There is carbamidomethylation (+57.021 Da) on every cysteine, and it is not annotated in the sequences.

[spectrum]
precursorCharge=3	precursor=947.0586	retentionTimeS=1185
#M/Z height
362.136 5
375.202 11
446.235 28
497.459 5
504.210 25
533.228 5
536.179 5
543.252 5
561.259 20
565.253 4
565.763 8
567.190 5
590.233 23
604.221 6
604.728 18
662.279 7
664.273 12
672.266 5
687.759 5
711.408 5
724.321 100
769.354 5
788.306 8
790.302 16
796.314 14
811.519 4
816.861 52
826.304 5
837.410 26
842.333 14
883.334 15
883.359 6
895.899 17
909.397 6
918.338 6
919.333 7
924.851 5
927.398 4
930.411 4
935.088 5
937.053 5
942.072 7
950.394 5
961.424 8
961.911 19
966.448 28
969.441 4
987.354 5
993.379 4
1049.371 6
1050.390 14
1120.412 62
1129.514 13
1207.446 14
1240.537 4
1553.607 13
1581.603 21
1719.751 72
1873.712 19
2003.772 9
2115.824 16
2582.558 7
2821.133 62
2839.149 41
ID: VFM[Oxidation]DYDMMASPNYEYEIYDANNK
ID confidence: strong, 90%
Lower-ranked matches: VFMDYDM[Oxidation]MASPNYEYEIYDANNK (very weak, 10%)
Localization is not certain.
Molecular formula: C125H175N27O43S3
Monoisotopic mass: 2838.1499 Da
Bond coverage: 13 of 22
Protein match: Aminopeptidase Y (APE3, P37302)
Protein positions: 382-404
Peak identities (top candidate): 375.202 = y3; 446.235 = y4; 561.259 = y5; 724.321 = y6; 837.410 = y7; 966.448 = y8; 1129.514 = y9; 565.253 = y9(2+); 816.861 = y13(2+); 1719.751 = y14; 895.899 = y15(2+); 961.424 = y16(2+); 672.266 = b5; 918.338 = b7; 1049.371 = b8; 1120.412 = b9; 1207.446 = b10; 1581.603 = b13; 1873.712 = b15; 2115.824 = b17; 543.252 = y5-H2O; 1240.537 = y10-H2O; 1553.607 = a13; 2839.149 = p; 504.210 = internal PNYE; 796.314 = internal PNYEYE

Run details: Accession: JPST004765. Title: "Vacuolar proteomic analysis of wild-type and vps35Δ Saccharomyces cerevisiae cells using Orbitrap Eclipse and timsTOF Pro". Source species: Saccharomyces cerevisiae. Sample details: strain: BY4741; material: isolated vacuoles; genotype: vps35 deletion; time: stationary phase. The protease used was trypsin.